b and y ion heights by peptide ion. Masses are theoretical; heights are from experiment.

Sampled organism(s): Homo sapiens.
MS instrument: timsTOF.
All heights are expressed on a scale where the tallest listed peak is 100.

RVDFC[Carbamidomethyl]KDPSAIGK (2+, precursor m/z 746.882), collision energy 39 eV
317.218 | 36.60 (y3+); 371.204 | 55.27 (b3+)
518.272 | 58.54 (b4+); 572.340 | 100.00 (y6+)
806.398 | 60.99 (b6+); 921.425 | 58.54 (b7+)
1105.510 | 32.52 (b9+)

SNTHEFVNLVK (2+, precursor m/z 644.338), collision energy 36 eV
246.181 | 82.71 (y2+); 440.189 | 100.00 (b4+)
473.308 | 48.75 (y4+); 569.231 | 69.78 (b5+)
572.377 | 29.00 (y5+); 716.300 | 68.51 (b6+)
719.445 | 32.71 (y6+); 815.368 | 76.56 (b7+)
848.488 | 45.68 (y7+); 929.411 | 43.21 (b8+)
985.547 | 30.86 (y8+); 1042.495 | 19.14 (b9+)
1086.594 | 12.35 (y9+); 1141.564 | 7.41 (b10+)

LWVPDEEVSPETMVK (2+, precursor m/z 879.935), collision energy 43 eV
300.171 | 100.00 (b2+); 399.239 | 25.12 (b3+)
478.269 | 18.18 (y4+); 496.292 | 21.92 (b4+)
611.319 | 28.34 (b5+); 704.365 | 39.04 (y6+)
791.397 | 44.38 (y7+); 890.465 | 46.53 (y8+)
1019.508 | 33.15 (y9+); 1148.550 | 18.71 (y10+)
1360.630 | 13.90 (y12+); 1645.778 | 5.88 (y14+)

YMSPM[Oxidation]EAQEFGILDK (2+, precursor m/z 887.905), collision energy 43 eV
262.140 | 100.00 (y2+); 375.224 | 50.00 (y3+)
479.196 | 66.36 (b4+); 545.329 | 94.82 (y5+)
692.398 | 54.30 (y6+); 755.274 | 45.68 (b6+)
821.440 | 90.53 (y7+); 1020.536 | 46.56 (y9+)
1149.579 | 43.12 (y10+); 1296.614 | 69.82 (y11+)

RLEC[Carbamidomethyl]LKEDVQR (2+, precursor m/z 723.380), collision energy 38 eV
402.246 | 100.00 (y3+); 559.266 | 91.21 (b4+)
646.315 | 100.00 (y5+); 800.445 | 46.14 (b6+)
1044.514 | 36.25 (b8+); 1271.641 | 20.87 (b10+)
1289.652 | 41.75 (y10+)

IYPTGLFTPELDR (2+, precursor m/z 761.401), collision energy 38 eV
374.207 | 49.10 (b3+); 532.273 | 10.00 (y4+)
532.277 | 37.28 (b5+); 629.325 | 21.81 (y5+)
730.373 | 79.10 (y6+); 792.429 | 16.37 (b7+)
877.441 | 98.19 (y7+); 990.525 | 10.00 (y8+)
1047.547 | 100.00 (y9+); 1148.595 | 50.93 (y10+)
1245.647 | 38.18 (y11+)

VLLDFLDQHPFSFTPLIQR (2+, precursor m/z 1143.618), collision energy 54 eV
441.271 | 71.58 (b4+); 588.339 | 62.50 (b5+)
626.398 | 47.73 (y5+); 727.446 | 40.92 (y6+)
874.515 | 100.00 (y7+); 944.509 | 75.00 (b8+)
1081.568 | 44.31 (b9+); 1205.668 | 45.46 (y10+)
1342.727 | 94.34 (y11+)

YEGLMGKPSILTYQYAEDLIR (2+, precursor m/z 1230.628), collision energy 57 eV
350.135 | 100.00 (b3+); 401.287 | 33.86 (y3+)
463.219 | 61.43 (b4+); 516.314 | 62.21 (y4+)
594.259 | 37.79 (b5+); 651.281 | 85.84 (b6+)
779.376 | 48.02 (b7+); 879.457 | 87.40 (y7+)
963.460 | 62.21 (b9+); 1076.544 | 33.08 (b10+)
1170.579 | 46.46 (y9+); 1189.629 | 59.03 (b11+)
1384.711 | 58.25 (y11+); 1681.880 | 18.90 (y14+)

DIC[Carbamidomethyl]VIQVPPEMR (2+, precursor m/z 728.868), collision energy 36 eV
389.149 | 100.00 (b3+); 488.217 | 47.00 (b4+)
532.255 | 30.76 (y4+); 601.301 | 53.86 (b5+)
629.308 | 70.95 (y5+); 728.376 | 54.69 (y6+)
729.360 | 80.32 (b6+); 828.428 | 47.00 (b7+)
856.435 | 47.85 (y7+); 969.519 | 35.03 (y8+)
1068.587 | 35.89 (y9+)

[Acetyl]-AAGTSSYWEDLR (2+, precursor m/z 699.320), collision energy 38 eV
288.203 | 56.74 (y2+); 343.161 | 68.65 (b4+)
403.230 | 91.06 (y3+); 532.273 | 45.53 (y4+)
718.352 | 100.00 (y5+); 866.368 | 40.31 (b8+)
881.415 | 91.80 (y6+); 968.447 | 57.47 (y7+)
1055.479 | 65.67 (y8+); 1156.527 | 52.25 (y9+)
1213.548 | 14.93 (y10+); 1284.585 | 50.73 (y11+)

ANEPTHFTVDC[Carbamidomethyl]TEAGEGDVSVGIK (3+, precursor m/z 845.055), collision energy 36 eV
317.218 | 29.27 (y3+); 503.319 | 36.60 (y5+)
580.793 | 42.68 (y12++); 602.387 | 32.32 (y6+)
636.769 | 60.99 (b11++); 687.293 | 30.49 (b12++)
717.414 | 62.21 (y7+); 751.814 | 53.03 (b13++)
774.436 | 53.03 (y8+); 797.358 | 37.79 (b7+)
818.380 | 100.00 (y16++); 903.478 | 23.17 (y9+)
960.500 | 45.12 (y10+); 997.474 | 29.88 (b9+)
1031.537 | 39.62 (y11+); 1059.439 | 48.17 (b20++)
1108.974 | 59.13 (b21++); 1112.501 | 38.40 (b10+)
1160.579 | 23.17 (y12+); 1261.627 | 22.56 (y13+)
1272.531 | 25.00 (b11+); 1536.685 | 64.01 (y15+)